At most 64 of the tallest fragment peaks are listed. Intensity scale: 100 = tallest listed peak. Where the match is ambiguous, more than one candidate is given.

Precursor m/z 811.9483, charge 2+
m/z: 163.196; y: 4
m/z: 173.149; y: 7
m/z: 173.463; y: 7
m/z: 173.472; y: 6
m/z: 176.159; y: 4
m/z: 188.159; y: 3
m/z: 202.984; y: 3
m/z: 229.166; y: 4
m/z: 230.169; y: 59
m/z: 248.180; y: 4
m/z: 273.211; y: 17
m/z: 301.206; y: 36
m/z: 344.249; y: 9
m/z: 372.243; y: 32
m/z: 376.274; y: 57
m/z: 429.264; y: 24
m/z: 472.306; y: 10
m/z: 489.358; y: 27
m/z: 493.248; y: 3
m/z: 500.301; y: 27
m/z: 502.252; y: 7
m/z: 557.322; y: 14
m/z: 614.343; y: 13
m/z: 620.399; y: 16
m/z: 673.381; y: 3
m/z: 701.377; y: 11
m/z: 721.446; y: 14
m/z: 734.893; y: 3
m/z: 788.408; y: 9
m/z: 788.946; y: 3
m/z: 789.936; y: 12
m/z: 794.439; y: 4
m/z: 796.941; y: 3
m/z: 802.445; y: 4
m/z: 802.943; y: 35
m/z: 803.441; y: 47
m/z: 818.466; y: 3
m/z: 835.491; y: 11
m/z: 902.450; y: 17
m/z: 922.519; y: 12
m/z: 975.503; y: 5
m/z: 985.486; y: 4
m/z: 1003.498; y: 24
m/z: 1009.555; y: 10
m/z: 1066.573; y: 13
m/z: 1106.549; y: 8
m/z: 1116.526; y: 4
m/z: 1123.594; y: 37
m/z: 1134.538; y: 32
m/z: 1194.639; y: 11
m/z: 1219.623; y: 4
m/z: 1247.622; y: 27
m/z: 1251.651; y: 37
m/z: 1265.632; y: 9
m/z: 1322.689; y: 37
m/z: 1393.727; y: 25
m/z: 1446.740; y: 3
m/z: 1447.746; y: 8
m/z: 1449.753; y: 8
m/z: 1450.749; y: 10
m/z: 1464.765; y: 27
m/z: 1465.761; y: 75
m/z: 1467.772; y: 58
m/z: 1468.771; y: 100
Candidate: (tmt)-AAGAGGSSNTMLK(tmt) - confident, 99%
PTMs: a TMT 6/10/11-plex tag on the N-terminus and a TMT 6/10/11-plex tag on K13
Molecular formula: C62[13C]8H121N17[15N]2O22S
Calculated monoisotopic mass: 1621.8863 Da
Explained intensity: 65%
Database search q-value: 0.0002
From protein: Uncharacterized protein (CTHT_0056870, G0SCD9)
Species: Chaetomium thermophilum
Measured neutral mass: 1621.882 Da
Marked peaks:
m/z: 163.196; y: 4; ion: n/a
m/z: 173.149; y: 7; ion: n/a
m/z: 173.463; y: 7; ion: n/a
m/z: 173.472; y: 6; ion: n/a
m/z: 176.159; y: 4; ion: n/a
m/z: 188.159; y: 3; ion: n/a
m/z: 202.984; y: 3; ion: n/a
m/z: 229.166; y: 4; ion: n/a
m/z: 230.169; y: 59; ion: tag ion
m/z: 248.180; y: 4; ion: n/a
m/z: 273.211; y: 17; ion: a1
m/z: 301.206; y: 36; ion: b1
m/z: 344.249; y: 9; ion: a2
m/z: 372.243; y: 32; ion: b2
m/z: 376.274; y: 57; ion: y1
m/z: 429.264; y: 24; ion: b3
m/z: 472.306; y: 10; ion: a4
m/z: 489.358; y: 27; ion: y2
m/z: 493.248; y: 3; ion: n/a
m/z: 500.301; y: 27; ion: b4
m/z: 502.252; y: 7; ion: n/a
m/z: 557.322; y: 14; ion: b5
m/z: 614.343; y: 13; ion: b6
m/z: 620.399; y: 16; ion: y3
m/z: 673.381; y: 3; ion: a7
m/z: 701.377; y: 11; ion: b7
m/z: 721.446; y: 14; ion: y4
m/z: 734.893; y: 3; ion: n/a
m/z: 788.408; y: 9; ion: b8
m/z: 788.946; y: 3; ion: n/a
m/z: 789.936; y: 12; ion: n/a
m/z: 794.439; y: 4; ion: n/a
m/z: 796.941; y: 3; ion: n/a
m/z: 802.445; y: 4; ion: n/a
m/z: 802.943; y: 35; ion: precursor-18^2
m/z: 803.441; y: 47; ion: precursor-17^2
m/z: 818.466; y: 3; ion: y5-17
m/z: 835.491; y: 11; ion: y5
m/z: 902.450; y: 17; ion: b9
m/z: 922.519; y: 12; ion: y6
m/z: 975.503; y: 5; ion: a10
m/z: 985.486; y: 4; ion: b10-18
m/z: 1003.498; y: 24; ion: b10
m/z: 1009.555; y: 10; ion: y7
m/z: 1066.573; y: 13; ion: y8
m/z: 1106.549; y: 8; ion: a11
m/z: 1116.526; y: 4; ion: b11-18
m/z: 1123.594; y: 37; ion: y9
m/z: 1134.538; y: 32; ion: b11
m/z: 1194.639; y: 11; ion: y10
m/z: 1219.623; y: 4; ion: a12
m/z: 1247.622; y: 27; ion: b12
m/z: 1251.651; y: 37; ion: y11
m/z: 1265.632; y: 9; ion: n/a
m/z: 1322.689; y: 37; ion: y12
m/z: 1393.727; y: 25; ion: n/a
m/z: 1446.740; y: 3; ion: n/a
m/z: 1447.746; y: 8; ion: n/a
m/z: 1449.753; y: 8; ion: n/a
m/z: 1450.749; y: 10; ion: n/a
m/z: 1464.765; y: 27; ion: n/a
m/z: 1465.761; y: 75; ion: n/a
m/z: 1467.772; y: 58; ion: n/a
m/z: 1468.771; y: 100; ion: n/a

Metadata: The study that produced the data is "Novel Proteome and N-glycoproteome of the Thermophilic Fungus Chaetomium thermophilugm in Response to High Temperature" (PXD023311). Taxonomy: Thermochaetoides thermophila. Recorded for this sample: strain: CGMCC 3.17990; material: mycelium; medium: CCM medium; time: 3 days growth; temperature: 30, 50 and 55 °C mixed in one TMT set; fraction: 14. Protein cleavage by trypsin. Acquisition details: instrument Q Exactive Plus, fragmentation HCD.